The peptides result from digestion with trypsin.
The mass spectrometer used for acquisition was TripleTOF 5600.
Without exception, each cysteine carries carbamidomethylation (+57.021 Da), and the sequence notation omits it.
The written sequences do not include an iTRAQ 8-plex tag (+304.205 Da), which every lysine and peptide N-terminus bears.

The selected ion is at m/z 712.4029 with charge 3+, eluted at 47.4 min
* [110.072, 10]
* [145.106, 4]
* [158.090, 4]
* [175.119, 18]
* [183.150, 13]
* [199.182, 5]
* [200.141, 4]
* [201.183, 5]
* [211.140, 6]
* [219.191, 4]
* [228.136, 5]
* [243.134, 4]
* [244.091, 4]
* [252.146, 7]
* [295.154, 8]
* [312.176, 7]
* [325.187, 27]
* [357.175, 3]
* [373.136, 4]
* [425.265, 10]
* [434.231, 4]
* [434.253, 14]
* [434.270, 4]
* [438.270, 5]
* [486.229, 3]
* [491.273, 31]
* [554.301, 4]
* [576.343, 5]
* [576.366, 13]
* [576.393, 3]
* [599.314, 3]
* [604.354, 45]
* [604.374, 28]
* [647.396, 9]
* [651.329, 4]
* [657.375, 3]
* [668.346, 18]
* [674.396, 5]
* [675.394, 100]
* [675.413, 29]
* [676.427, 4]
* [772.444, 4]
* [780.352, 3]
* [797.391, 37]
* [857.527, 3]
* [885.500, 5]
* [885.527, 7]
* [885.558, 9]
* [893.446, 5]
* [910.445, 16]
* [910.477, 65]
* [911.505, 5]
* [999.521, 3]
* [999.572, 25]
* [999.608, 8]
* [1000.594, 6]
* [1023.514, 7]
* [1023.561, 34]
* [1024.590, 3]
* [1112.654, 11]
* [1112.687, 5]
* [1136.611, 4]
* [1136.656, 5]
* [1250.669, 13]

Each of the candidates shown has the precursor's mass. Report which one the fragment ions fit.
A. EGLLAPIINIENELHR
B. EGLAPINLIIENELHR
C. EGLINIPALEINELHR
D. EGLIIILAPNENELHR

The answer is B. In terms of matched b and y ions, the counts are 12 for A, 18 for B, 11 for C and 9 for D.

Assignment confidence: 99%
Annotation: 110.072 (imm. H), 158.090 (y1-NH3), 175.119 (y1), 243.134 (internal IE), 244.091 (internal EN), 295.154 (y2-NH3), 312.176 (y2), 325.187 (internal PIN), 357.175 (internal IEN), 373.136 (internal ENE), 425.265 (y3), 434.253 (b1), 438.270 (internal PINL), 491.273 (b2), 554.301 (y4), 576.366 (a3), 604.354 (b3), 647.396 (a4), 651.329 (y5-NH3), 657.375 (b4-H2O), 668.346 (y5), 675.394 (b4), 772.444 (b5), 780.352 (y6-NH3), 797.391 (y6), 885.527 (b6), 893.446 (y7-NH3), 910.477 (y7), 999.572 (b7), 1023.561 (y8), 1112.654 (b8), 1136.656 (y9), 1250.669 (y10)